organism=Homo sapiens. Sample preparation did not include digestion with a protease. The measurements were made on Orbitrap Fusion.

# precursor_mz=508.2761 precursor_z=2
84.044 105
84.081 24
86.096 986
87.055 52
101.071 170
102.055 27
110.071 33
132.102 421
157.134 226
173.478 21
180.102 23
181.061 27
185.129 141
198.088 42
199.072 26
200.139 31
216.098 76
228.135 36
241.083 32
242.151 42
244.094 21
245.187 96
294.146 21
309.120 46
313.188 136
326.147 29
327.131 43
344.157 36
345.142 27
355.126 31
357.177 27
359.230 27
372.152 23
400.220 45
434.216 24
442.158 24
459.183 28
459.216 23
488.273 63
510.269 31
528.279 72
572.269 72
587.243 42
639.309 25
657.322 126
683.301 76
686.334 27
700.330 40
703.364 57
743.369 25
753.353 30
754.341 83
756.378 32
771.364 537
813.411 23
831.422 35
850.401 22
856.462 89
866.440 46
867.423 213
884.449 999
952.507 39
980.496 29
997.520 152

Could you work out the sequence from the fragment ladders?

The neutral mass of the precursor (m/z 508.2761, 2+) is 1014.538 Da.

y series, C-terminal residue first, counted from water plus a proton (19.018):
y1 132.102: +113.084 = L/I
y2 245.187: +113.085 = L/I
y3 359.230: +114.043 = N
y4 488.273: +129.043 = E
y6 703.364: +215.091 = perhaps N + T, or Q + S (order unknown)
y7 831.422: +128.058 = Q
From the end of the y ladder to the whole peptide (MH+): 184.12 = perhaps A + L/I (order unknown)

b series read N-terminus first; origin at a proton (1.007):
b2 185.129: +184.122 = perhaps A + L/I (order unknown)
b3 313.188: +128.059 = Q
b4 400.220: +87.032 = S
b5 528.279: +128.059 = Q
b6 657.322: +129.043 = E
b7 771.364: +114.042 = N
b8 884.449: +113.085 = L/I
(MH+ - H2O) less the final b ion: 113.09 = L/I

These singly charged ions give only part of the sequence: (184.122 Da)QSQENLL. I and L are not distinguished.

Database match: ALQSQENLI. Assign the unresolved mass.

The gap of 184.122 is AL, calculated 184.121.
The peptide's calculated mass is 1014.535 Da.

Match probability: 99%
Annotated peaks: {"132.10": "y(1)", "245.19": "y(2)", "359.23": "y(3)", "488.27": "y(4)", "703.36": "y(6)", "831.42": "y(7)", "185.13": "b(2)", "313.19": "b(3)", "400.22": "b(4)", "528.28": "b(5)", "657.32": "b(6)", "771.36": "b(7)", "884.45": "b(8)", "686.33": "y(6)-NH3", "813.41": "y(7)-H2O", "510.27": "b(5)-H2O", "639.31": "b(6)-H2O", "753.35": "b(7)-H2O", "754.34": "b(7)-NH3", "866.44": "b(8)-H2O", "867.42": "b(8)-NH3", "157.13": "a(2)", "743.37": "a(7)", "198.09": "internal QS-H2O", "200.14": "internal NL-CO", "216.10": "internal QS", "228.14": "internal NL", "242.15": "internal LQ", "244.09": "internal EN", "326.15": "internal QSQ-H2O", "327.13": "internal SQE-H2O", "344.16": "internal QSQ", "345.14": "internal SQE", "357.18": "internal ENL", "372.15": "internal QEN", "459.18": "internal SQEN", "84.04": "imm. E-H2O", "86.10": "imm. L/I", "87.06": "imm. N", "101.07": "imm. Q", "102.06": "imm. E"}